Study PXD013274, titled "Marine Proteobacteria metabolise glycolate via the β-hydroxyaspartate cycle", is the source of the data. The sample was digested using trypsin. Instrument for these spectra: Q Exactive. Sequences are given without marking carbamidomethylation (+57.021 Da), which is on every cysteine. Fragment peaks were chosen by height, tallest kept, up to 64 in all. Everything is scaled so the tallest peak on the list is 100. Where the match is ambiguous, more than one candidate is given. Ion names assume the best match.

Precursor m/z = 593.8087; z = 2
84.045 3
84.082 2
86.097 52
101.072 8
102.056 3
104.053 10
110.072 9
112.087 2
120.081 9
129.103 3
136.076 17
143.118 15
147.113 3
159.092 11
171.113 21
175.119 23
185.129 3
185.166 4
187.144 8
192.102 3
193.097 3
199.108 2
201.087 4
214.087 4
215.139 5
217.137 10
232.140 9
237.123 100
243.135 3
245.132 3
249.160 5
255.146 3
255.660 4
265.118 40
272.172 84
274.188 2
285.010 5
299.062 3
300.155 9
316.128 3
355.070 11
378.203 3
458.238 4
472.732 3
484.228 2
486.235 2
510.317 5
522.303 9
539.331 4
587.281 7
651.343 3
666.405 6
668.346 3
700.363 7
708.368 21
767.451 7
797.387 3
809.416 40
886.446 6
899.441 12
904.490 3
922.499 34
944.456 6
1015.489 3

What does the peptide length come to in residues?
Length: 10 residues.

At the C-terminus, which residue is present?
The residue is arginine (R).

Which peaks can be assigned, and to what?
Imm-E-H2O (84.045); Imm-L/I (86.097); Imm-E (102.056); Imm-R-NH3 (112.087); Imm-Y (136.076); y1+ (175.119); int(AL) (185.129); int(LT-CO) (187.144); int(LT) (215.139); a2+ (237.123); b2+ (265.118); b3+ (378.203); y4+ (522.303); y5+ (651.343); y6+ (708.368); y7+ (809.416); y8-H2O+ (904.490); y8+ (922.499)

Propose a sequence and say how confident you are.
1. TYLTGEYALR (near certain)
Probable co-eluting peptide: RLPATMGGDLTGVHVVR, 3+, precursor 593.66. Ions: y2+ (274.188); y4+ (510.317); b5+ (539.331); y6+ (666.405); y7+ (767.451); b9+ (899.441)